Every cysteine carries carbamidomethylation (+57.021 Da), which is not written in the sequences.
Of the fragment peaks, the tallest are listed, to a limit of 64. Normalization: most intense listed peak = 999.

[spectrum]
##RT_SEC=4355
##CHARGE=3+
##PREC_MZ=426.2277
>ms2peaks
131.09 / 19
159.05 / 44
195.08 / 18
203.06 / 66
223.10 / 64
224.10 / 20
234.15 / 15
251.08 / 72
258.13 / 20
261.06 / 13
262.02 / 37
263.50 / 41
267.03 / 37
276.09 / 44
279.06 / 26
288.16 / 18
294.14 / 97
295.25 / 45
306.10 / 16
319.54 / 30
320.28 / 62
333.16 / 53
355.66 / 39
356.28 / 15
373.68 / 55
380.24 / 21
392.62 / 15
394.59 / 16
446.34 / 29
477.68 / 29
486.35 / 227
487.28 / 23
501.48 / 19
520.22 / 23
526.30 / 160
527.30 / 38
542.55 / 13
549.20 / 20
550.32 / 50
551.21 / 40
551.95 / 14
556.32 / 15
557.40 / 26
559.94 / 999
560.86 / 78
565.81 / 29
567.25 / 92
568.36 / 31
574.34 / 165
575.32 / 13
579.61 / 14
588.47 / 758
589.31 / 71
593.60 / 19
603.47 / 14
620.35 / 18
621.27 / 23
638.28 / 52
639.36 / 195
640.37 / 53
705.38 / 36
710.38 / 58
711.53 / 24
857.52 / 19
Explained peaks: 159.05 b2 | 276.09 y2 | 355.66 y6 2+ | 486.35 y8 2+ | 526.30 y4 | 527.30 y4 iso1 | 549.20 b5-H2O | 559.94 y9 2+ | 565.81 b10 2+ | 567.25 b5 | 568.36 b5 iso1 | 588.47 y10 2+ | 638.28 b6 | 639.36 y5 | 640.37 y5 iso1 | 710.38 y6 | 711.53 y6 iso1
Candidate sequences:
1) TGFNFALIHEK, probability 99%
Formula: C60H89N15O16 | Calculated monoisotopic mass: 1275.6612 Da | Precursor error: +0.1 ppm | Explained intensity: 64% | Order taken from the database: N4-F5, I8-H9

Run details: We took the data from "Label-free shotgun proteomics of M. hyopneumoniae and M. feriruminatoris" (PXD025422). Species in the dataset: Mesomycoplasma hyopneumoniae 232 and Mycoplasma feriruminatoris. Experimental condition: strain: 232; material: cells; medium: Hayflick medium without glucose with 0.5% sodium pyruvate; time: 48 h growth. Proteolysis: trypsin. MS instrument: LTQ Orbitrap Velos | fragmentation: CID. Fragments were measured at unit resolution, so match them within 0.5 m/z.